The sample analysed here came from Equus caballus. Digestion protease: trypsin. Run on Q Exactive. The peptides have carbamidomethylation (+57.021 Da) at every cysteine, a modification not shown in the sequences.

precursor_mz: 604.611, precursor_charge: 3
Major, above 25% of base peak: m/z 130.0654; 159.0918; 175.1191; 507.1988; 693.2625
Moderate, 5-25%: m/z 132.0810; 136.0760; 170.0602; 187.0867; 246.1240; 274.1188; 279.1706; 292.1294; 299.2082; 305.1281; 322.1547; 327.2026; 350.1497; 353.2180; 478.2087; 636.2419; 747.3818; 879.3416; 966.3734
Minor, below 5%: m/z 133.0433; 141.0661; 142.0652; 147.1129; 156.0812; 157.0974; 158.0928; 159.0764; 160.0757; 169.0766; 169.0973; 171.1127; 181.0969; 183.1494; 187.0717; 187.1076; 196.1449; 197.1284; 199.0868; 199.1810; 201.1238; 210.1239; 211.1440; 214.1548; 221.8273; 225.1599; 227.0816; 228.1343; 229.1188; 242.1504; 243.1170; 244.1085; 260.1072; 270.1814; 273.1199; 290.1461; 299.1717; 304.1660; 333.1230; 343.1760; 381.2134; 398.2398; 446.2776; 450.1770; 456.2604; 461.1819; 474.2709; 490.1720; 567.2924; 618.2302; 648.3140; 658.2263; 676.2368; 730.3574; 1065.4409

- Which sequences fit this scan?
  #1 WYQIGVVSWGEGCDR [very high, 99%]

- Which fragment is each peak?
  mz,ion
133.0433,immonium C(cam)
136.0760,immonium Y
157.0974,internal-GV
158.0928,y1-NH3
159.0764,internal-GE-CO
159.0918,immonium W
169.0973,internal-VS-H2O
171.1127,internal-IG
175.1191,y1
187.0717,internal-GE
187.1076,internal-VS
214.1548,internal-QI-CO
242.1504,internal-QI
244.1085,internal-WG
246.1240,internal-SW-CO
270.1814,internal-IGV
273.1199,y2-NH3
274.1188,internal-SW
290.1461,y2
292.1294,internal-YQ
299.1717,internal-QIG
322.1547,a2
350.1497,b2
398.2398,internal-QIGV
450.1770,y3
461.1819,b3-NH3
478.2087,b3
490.1720,y4-NH3
507.1988,y4
618.2302,y5-H2O
636.2419,y5
648.3140,b5
676.2368,y6-NH3
693.2625,y6
730.3574,b6-NH3
747.3818,b6
879.3416,y7
966.3734,y8
1065.4409,y9

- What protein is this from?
  Prothrombin (F2, F7BFJ1), residues 582 to 596.

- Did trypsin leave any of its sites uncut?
  Missed cleavages: none.